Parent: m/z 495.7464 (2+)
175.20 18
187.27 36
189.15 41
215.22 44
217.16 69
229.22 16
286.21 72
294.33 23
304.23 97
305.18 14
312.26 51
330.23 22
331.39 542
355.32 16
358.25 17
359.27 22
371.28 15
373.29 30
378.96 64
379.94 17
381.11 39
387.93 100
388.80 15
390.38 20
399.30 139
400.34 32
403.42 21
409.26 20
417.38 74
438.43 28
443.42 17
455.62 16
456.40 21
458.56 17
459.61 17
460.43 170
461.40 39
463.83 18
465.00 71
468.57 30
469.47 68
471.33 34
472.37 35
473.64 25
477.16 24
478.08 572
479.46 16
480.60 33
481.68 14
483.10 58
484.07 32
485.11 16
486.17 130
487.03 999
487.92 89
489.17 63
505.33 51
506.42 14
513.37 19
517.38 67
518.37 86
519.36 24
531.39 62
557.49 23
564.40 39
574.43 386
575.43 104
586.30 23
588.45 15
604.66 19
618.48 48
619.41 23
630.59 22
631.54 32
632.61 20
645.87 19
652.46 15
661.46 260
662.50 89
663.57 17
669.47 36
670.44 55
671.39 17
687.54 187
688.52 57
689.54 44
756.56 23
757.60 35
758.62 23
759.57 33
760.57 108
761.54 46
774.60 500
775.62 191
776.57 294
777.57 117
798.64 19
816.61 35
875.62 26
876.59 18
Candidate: DTSLNGVER [99%]
Theoretical neutral mass: 989.4778 Da; Matched intensity: 44%; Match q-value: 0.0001; Measured neutral mass: 989.478 Da; Order not shown by the fragments: V7-E8
Peak annotations:
189.15,a2
217.16,b2
304.23,b3 or y2
387.93,y7^2+
399.30,b4-H2O
400.34,b4-H2O M+1
403.42,y3
417.38,b4
460.43,y4
461.40,y4 M+1
487.03,precursor-H2O^2+
531.39,b5
574.43,y5
575.43,y5 M+1
687.54,y6
688.52,y6 M+1
756.56,y7-H2O
774.60,y7
775.62,y7 M+1
816.61,b8
875.62,y8
876.59,y8 M+1

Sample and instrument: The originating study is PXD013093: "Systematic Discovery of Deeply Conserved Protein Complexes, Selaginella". Derived from Selaginella moellendorffii. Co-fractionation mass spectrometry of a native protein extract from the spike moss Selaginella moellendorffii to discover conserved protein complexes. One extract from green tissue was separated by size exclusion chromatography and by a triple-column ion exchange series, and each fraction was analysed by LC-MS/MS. Digest: trypsin. The instrument in this experiment was Orbitrap Fusion Lumos. Fragments were measured at unit resolution, so match them within 0.5 m/z.